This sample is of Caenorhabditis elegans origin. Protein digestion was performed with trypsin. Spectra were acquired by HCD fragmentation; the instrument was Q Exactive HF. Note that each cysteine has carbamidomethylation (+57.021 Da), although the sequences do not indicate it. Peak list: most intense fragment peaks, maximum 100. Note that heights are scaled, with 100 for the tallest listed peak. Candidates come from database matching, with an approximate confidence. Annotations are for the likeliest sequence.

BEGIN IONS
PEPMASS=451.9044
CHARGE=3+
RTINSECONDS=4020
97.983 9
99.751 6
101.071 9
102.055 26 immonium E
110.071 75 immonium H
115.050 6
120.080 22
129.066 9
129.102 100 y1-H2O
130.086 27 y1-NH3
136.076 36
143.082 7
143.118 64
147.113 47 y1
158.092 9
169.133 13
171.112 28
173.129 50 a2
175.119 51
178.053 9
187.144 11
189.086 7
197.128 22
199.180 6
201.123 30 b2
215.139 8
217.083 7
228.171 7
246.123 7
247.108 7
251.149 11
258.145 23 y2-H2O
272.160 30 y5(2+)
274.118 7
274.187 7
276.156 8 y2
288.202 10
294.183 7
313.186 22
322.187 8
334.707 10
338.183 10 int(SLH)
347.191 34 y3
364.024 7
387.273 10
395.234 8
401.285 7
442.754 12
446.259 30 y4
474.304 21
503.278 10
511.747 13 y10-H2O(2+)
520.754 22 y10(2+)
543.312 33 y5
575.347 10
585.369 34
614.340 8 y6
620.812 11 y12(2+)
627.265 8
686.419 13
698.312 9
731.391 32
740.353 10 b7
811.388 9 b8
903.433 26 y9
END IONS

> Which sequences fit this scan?
LSLHSSDAPVAEK (0.99)

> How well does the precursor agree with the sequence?
The computed m/z is 451.9051; the error is therefore -1.6 ppm.

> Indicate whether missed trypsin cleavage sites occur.
No.

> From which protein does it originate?
Eukaryotic translation initiation factor 4E-1 (ife-1, O45551), residues 197 to 209.